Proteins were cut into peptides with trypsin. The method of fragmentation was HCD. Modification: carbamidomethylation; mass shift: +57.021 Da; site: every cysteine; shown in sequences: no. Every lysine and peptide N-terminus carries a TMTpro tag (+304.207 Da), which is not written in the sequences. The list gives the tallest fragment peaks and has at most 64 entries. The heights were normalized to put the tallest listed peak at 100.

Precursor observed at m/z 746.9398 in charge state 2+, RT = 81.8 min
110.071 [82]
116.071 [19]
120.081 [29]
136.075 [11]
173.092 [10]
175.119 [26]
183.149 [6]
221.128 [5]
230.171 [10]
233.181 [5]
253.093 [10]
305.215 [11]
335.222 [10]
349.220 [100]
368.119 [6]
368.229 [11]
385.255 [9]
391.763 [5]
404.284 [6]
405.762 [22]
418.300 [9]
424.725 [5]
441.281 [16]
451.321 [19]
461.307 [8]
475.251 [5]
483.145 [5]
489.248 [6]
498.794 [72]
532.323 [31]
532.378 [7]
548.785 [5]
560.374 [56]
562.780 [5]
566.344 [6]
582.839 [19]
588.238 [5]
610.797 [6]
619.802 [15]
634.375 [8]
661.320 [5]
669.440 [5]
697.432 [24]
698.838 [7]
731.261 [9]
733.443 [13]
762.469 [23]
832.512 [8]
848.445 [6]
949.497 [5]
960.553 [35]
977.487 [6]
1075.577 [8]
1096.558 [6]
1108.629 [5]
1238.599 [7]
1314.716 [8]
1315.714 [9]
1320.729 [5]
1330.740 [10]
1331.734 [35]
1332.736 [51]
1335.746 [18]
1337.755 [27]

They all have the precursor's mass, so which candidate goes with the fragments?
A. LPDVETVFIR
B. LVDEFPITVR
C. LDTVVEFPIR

C, sequence LDTVVEFPIR. Ion matches (b and y): 3 for A, 3 for B and 10 for C.

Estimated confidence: very strong
Matched peaks: imm. F 120.081 | y1 175.119 | intact tag 305.215 | y3-NH3 368.229 | y3 385.255 | b1 418.300 | y4 532.323 | b3 634.375 | b4 733.443 | b5 832.512 | y8 960.553 | y9 1075.577 | b7 1108.629